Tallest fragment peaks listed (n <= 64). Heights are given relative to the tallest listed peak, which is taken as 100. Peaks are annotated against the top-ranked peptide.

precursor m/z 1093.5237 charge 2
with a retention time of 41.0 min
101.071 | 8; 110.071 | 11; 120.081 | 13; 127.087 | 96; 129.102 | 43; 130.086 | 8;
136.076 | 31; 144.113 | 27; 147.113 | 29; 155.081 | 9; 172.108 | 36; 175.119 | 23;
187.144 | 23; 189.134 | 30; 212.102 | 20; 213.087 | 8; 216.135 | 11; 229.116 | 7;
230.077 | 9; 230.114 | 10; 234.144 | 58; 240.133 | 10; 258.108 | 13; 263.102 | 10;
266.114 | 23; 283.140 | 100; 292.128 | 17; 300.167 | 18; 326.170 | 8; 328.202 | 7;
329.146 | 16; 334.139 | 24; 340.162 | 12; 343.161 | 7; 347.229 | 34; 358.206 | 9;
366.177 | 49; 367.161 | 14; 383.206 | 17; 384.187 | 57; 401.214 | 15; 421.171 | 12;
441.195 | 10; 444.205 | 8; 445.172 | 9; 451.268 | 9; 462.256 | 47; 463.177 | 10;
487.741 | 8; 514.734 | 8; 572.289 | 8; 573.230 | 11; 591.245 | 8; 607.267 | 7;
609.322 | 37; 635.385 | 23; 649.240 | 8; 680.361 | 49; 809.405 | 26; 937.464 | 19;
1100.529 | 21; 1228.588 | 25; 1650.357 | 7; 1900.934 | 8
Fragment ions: 147.113 is y1, 234.144 is y2, 347.229 is y3, 462.256 is y4, 609.322 is y5, 680.361 is y6, 809.405 is y7, 937.464 is y8, 1100.529 is y9, 1228.588 is y11, 172.108 is b1, 300.167 is b2, 401.214 is b3, 129.102 is y1-18, 130.086 is y1-17, 216.135 is y2-18, 283.140 is b2-17, 383.206 is b3-18, 384.187 is b3-17, 144.113 is a1, 212.102 is QT-18 internal, 230.077 is DN internal, 230.114 is QT internal, 258.108 is QE internal, 263.102 is FD internal, 292.128 is YQ internal, 329.146 is QEA internal, 334.139 is AFD internal, 343.161 is IDN internal, 421.171 is YQE internal, 444.205 is TIDN internal, 101.071 is imm Q, 120.081 is imm F, 136.076 is imm Y
Rank 1: [Carbamyl]-KQTIDNSQGAYQEAFDISK
Posterior probability: 0.99
Modifications: carbamylation on the N-terminus; Calculated monoisotopic mass: 2185.0287 Da; Mass error: +1.9 ppm; Intensity explained: 65%; Taxon: Homo sapiens; Precursor neutral mass: 2185.033 Da

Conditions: This sample is of Homo sapiens origin. The sample: clinical group: histologically normal; time: adult; material: CD4+ T cells; extract: SDS-PAGE gel protein fractionation; method: gel fractionation, LTQ Orbitrap Velos; fraction: 18. Proteolytic enzyme: trypsin. Ions fragmented via HCD.